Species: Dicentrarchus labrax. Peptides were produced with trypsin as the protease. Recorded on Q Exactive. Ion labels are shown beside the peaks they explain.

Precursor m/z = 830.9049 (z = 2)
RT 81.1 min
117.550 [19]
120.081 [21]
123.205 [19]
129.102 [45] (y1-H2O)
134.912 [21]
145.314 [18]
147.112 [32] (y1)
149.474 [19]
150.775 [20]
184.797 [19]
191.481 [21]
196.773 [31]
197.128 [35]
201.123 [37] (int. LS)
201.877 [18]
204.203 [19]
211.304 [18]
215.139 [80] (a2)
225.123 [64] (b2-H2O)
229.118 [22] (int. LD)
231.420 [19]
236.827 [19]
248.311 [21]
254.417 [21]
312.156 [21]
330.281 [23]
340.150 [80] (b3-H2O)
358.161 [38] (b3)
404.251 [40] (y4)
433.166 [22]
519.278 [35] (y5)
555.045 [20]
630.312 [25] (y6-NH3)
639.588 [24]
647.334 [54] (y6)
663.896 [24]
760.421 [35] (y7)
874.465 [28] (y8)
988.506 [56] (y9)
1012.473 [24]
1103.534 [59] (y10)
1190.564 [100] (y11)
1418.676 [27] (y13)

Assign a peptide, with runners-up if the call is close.
ELDLSDNNLQDSGLK (confidence 99%)